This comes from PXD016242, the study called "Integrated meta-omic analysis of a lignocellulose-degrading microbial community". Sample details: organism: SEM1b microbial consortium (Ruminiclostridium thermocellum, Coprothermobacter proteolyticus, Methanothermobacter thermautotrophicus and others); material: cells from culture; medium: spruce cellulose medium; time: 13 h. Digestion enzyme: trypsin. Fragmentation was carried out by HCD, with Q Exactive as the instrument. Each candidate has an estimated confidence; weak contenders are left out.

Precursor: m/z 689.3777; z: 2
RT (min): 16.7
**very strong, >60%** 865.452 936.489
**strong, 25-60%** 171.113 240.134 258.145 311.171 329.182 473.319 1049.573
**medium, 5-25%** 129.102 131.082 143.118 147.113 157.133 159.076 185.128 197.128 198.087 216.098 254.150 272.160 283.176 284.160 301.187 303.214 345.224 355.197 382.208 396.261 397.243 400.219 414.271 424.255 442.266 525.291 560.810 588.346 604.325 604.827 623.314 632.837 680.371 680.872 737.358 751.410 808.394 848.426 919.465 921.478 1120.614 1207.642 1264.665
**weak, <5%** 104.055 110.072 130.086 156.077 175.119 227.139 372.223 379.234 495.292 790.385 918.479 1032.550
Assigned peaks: y1-H2O (129.102), y1-NH3 (130.086), int SA-CO (131.082), a2 (143.118), y1 (147.113), int AL-CO (157.133), int SA (159.076), b2 (171.113), int AL (185.128), int GSA-H2O (198.087), int GSA (216.098), b3-H2O (240.134), int SAL-H2O (254.150), b3 (258.145), int SAL (272.160), a4 (301.187), y2 (303.214), b4-H2O (311.171), b4 (329.182), a5 (414.271), b5-H2O (424.255), b5 (442.266), y4 (473.319), b6-H2O (495.292), y9^2 (525.291), y10^2 (560.810), y5 (588.346), y11^2 (604.325), y11^2 M+1 (604.827), y12^2 (632.837), p-H2O^2 (680.371), p-H2O^2 M+1 (680.872), y6 (751.410), y7-NH3 (848.426), y7 (865.452), y8-H2O (918.479), y8-NH3 (919.465), y8 (936.489), y9-NH3 (1032.550), y9 (1049.573), y10 (1120.614), y11 (1207.642), y12 (1264.665)
Suggested sequence: LGSALANYDGLRK
Est. probability: 99%
Elemental formula: C60H100N18O19
Calculated mass: 1376.7412 Da
Precursor mass error: -0.3 ppm
Backbone bonds with an ion: 11 of 12
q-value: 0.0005
Protein: Redox-sensing transcriptional repressor Rex (rex, B5Y7X4)
Location: 89-101
Measured neutral mass: 1376.741 Da
Order not fixed by the main ion series: G10-L11